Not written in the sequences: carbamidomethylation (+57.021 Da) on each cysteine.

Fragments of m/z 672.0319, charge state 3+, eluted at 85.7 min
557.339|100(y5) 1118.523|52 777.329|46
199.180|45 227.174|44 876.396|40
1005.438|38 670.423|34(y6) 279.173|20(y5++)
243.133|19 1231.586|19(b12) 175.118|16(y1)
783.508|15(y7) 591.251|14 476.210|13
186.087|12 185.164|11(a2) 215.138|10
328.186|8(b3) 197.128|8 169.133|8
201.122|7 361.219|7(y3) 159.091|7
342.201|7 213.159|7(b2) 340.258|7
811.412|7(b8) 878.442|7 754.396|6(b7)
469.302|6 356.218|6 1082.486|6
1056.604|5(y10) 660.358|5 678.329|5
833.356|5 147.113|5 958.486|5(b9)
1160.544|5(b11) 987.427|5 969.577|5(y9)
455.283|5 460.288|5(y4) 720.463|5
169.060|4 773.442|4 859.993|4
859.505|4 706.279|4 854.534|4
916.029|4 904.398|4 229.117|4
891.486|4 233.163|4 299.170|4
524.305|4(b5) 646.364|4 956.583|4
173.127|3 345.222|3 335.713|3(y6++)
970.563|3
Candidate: VLDPVTEGFSDAILPVVSR, probability 99%
Modifications: none | Elemental formula: C91H148N22O29 | Error: -2.2 ppm | Bond coverage: 14 of 18 | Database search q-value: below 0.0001 | Protein's organism: Nasonia vitripennis | Neutral mass: 2013.074 Da
Probably co-isolated: LLLEVWDWDR, charge 2, m/z 672.85; its peaks: b2 (227.17), b3 (340.26), b4 (469.30), y4 (591.25), y5 (777.33), y6 (876.40), y7 (1005.44), y8 (1118.52)

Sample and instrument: Species: Nasonia vitripennis. Protease: trypsin. Acquisition was done on Q Exactive HF.